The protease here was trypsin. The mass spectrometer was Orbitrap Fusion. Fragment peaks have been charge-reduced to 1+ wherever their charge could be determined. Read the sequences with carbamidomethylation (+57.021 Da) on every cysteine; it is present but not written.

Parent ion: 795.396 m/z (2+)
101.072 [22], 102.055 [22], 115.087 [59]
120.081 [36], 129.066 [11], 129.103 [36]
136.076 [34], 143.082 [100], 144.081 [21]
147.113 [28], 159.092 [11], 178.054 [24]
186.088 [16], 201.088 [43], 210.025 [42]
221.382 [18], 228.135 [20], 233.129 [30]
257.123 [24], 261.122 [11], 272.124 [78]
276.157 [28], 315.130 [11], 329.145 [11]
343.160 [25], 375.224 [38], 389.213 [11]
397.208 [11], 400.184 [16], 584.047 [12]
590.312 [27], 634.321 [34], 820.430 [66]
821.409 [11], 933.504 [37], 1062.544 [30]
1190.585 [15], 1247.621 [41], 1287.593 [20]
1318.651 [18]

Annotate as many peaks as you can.
y1 at 147.113; y2 at 276.157; y3 at 375.224; y5 at 634.321; y7 at 820.430; y8 at 933.504; y9 at 1062.544; y10 at 1190.585; y11 at 1247.621; y12 at 1318.651; b2 at 143.082; b3 at 272.124; b4 at 343.160; b5 at 400.184; y1-H2O at 129.103; a2 at 115.087; internal-AG at 129.066; internal-GQ at 186.088; internal-AE at 201.088; internal-AGQ at 257.123; internal-GQE at 315.130; internal-AEAG at 329.145; Q immonium at 101.072; E immonium at 102.055

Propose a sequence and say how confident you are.
AAEAGQEISVCVVEK 0.99

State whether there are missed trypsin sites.
No.

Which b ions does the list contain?
b2, b3, b4 and b5.